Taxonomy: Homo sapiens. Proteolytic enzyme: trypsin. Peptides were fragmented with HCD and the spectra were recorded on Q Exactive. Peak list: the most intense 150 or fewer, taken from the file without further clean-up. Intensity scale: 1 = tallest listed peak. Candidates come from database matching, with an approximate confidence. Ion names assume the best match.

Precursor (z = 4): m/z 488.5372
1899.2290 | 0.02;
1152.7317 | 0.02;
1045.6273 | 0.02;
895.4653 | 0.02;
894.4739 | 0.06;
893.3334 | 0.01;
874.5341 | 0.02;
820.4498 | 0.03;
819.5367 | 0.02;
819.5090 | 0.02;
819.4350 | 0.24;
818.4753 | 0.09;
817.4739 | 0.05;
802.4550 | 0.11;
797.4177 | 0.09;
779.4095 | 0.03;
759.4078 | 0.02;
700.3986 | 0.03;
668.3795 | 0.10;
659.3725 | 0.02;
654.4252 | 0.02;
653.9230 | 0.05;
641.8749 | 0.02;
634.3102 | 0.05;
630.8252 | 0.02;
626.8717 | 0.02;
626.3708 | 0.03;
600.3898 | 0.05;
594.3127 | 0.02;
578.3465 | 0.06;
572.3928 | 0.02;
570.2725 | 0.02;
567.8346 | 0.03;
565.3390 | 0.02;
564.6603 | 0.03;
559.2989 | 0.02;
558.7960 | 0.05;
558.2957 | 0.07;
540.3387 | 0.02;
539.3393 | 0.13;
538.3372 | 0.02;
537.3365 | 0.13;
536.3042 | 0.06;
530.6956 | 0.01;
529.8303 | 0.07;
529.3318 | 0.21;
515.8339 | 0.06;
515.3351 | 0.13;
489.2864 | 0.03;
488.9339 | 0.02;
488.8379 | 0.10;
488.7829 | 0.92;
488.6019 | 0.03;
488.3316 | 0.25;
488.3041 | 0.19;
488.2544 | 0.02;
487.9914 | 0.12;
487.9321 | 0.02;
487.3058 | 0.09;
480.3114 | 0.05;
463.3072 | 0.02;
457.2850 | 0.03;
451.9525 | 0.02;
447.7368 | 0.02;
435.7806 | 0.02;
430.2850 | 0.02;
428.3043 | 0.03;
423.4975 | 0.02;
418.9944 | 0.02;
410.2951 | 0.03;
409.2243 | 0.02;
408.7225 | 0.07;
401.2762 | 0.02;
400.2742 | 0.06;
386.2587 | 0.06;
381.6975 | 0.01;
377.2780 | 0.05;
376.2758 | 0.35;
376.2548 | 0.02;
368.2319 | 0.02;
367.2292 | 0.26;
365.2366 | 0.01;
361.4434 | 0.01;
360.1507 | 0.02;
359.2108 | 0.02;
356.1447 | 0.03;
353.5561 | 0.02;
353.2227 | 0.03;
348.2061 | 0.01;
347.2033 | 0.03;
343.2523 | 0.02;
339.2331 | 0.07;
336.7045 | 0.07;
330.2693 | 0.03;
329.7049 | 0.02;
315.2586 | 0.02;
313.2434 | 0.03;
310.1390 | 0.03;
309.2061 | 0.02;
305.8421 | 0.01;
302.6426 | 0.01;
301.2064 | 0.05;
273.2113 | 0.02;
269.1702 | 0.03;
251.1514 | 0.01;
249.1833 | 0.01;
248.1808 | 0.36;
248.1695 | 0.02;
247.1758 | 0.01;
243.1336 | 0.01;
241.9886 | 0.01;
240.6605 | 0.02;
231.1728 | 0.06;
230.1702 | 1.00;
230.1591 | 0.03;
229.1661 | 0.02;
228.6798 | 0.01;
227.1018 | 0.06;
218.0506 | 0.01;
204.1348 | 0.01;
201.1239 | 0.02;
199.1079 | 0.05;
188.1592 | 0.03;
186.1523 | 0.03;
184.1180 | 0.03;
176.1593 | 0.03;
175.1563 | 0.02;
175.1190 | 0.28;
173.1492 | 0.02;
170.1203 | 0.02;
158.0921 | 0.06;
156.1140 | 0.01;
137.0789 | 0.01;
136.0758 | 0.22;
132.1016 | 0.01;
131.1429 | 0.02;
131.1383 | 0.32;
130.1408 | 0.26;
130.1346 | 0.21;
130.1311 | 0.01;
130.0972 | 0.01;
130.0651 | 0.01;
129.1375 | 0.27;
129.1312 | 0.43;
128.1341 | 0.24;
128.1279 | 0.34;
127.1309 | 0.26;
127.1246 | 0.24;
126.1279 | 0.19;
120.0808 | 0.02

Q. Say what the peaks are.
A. tag ion (230.1702), reporter (129.1312), y1 (376.2758), reporter (128.1279), reporter (131.1383), reporter (129.1375), reporter (130.1408), reporter (127.1309), b1 (367.2292), reporter (128.1341), reporter (127.1246), immonium Y (136.0758), reporter (130.1346), b5 2+ (529.3318), reporter (126.1279), b3 (537.3365), y2 (539.3393), y3 (668.3795), y4 (797.4177), b5 2+ isotope (529.8303), a1 (339.2331), y5 (894.4739), tag ion isotope (231.1728), GYK(+229.16) internal (578.3465), b2 (480.3114), y1 isotope (377.2780), b4 (700.3986), y4-H2O (779.4095), b3 2+ (269.1702), PEE internal (356.1447), b1 2+ (184.1180), y6 2+ (626.3708), b5 3+ (353.2227), reporter (131.1429), y6 2+ isotope (626.8717), b2 2+ (240.6605), y2 isotope (540.3387), b3 isotope (538.3372), y5 2+ (447.7368), b1 isotope (368.2319), b5 3+ isotope (353.5561), immonium Y isotope (137.0789), reporter (130.1311)

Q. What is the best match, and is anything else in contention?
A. {"(+229.16)-HLGYK(+229.16)PEEYK(+229.16)": "99%"}

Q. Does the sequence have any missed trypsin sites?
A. Zero missed sites.